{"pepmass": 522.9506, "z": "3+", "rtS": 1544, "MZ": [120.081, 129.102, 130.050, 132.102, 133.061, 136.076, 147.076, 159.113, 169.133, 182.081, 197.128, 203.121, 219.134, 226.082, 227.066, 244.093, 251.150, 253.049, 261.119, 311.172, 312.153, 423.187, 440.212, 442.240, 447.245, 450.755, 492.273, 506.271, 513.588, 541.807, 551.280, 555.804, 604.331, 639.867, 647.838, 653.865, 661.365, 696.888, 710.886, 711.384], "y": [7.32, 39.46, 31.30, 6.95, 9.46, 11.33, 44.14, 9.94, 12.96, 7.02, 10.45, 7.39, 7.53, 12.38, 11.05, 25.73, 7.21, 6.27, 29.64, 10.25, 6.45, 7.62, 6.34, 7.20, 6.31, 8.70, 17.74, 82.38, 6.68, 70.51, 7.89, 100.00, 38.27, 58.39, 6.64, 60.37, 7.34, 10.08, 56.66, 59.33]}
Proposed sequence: ARERLEQQVPVNQ (prob. 0.99)
PTMs: none
Molecular formula: C65H111N23O22
Calculated monoisotopic mass: 1565.8274 Da
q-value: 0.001
Protein: Large ribosomal subunit protein uL3 (RPL3, P39023)
Protein positions: 197-209
Species: Homo sapiens
Termini: one end was not made by the enzyme
Order taken from the database: A1-Q7
Ion assignments: 555.804 is b9^2; 506.271 is b8^2; 653.865 is b11^2; 711.384 is b12^2 M+1; 710.886 is b12^2; 147.076 is y1; 604.331 is b10^2; 130.050 is y1-NH3; 261.119 is y2; 244.093 is y2-NH3; 169.133 is int. VP-CO; 197.128 is int. VP; 311.172 is int. PVN; 442.240 is b7^2; 440.212 is y4-NH3

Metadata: Sample species: Homo sapiens. Recorded for this sample: strain: HEK 293T; extract: chymotrypsin digest. The protein sample was treated with chymotrypsin for digestion. How were the spectra acquired? On Q Exactive, using HCD.